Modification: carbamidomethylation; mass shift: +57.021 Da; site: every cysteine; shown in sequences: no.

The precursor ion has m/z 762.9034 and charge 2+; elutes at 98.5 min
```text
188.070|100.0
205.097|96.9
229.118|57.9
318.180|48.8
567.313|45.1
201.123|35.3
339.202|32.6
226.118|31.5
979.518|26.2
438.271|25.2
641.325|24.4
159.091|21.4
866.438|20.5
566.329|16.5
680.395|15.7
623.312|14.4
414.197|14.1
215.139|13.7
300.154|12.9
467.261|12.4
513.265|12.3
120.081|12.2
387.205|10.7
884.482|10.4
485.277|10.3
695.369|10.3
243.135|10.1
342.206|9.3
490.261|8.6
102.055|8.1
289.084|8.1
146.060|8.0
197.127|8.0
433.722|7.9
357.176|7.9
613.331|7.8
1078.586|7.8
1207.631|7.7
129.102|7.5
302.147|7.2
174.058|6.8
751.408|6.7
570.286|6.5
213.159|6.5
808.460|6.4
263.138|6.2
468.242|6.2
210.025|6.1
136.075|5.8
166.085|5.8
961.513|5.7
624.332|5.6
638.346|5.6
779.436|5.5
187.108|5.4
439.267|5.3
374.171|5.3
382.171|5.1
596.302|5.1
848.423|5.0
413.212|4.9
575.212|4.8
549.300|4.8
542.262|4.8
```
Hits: {"DLAGGVGAPQLVELW": "99%"}
Modifications: none
Formula: C70H109N17O21
Share of listed intensity explained: 64%
Bond coverage: 12 of 14
Protein: Alanine--tRNA ligase, mitochondrial (AARS2, Q5JTZ9)
Protein positions: 227-241
Neutral mass: 1523.792 Da
Ion assignments: immonium E at 102.055, immonium W at 159.091, a2+ at 201.123, y1+ at 205.097, internal-LV at 213.159, internal-EL-CO at 215.139, internal-PQ at 226.118, b2+ at 229.118, internal-EL at 243.135, b3+ at 300.154, y2+ at 318.180, internal-PQL at 339.202, b4+ at 357.176, b5+ at 414.197, internal-PQLV at 438.271, b6+ at 513.265, internal-PQLVE at 567.313, b7+ at 570.286, a8+ at 613.331, b8-H2O+ at 623.312, b8+ at 641.325, internal-PQLVEL at 680.395, b10-H2O+ at 848.423, b10+ at 866.438, y7+ at 884.482, b11-H2O+ at 961.513, b11+ at 979.518, b12+ at 1078.586, b13+ at 1207.631

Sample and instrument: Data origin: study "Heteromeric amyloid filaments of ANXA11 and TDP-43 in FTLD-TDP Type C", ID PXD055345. The sample was taken from Homo sapiens. Sarkosyl-insoluble filaments were extracted from cortex of individuals with FTLD-TDP Type C and analysed by chymotryptic peptide mass spectrometry. The aim was to identify the proteins that make up the filaments, including ANXA11 together with TDP-43. Runs are STAGE-tip peptide fractions from two individuals. Sample details: material: prefrontal cortex, sarkosyl-insoluble filament extract; clinical group: FTLD-TDP type C; extract: sarkosyl-insoluble, chymotrypsin digest; fraction: 1. The proteins underwent chymotrypsin digestion. Fragmentation by HCD; spectra measured on Q Exactive Plus.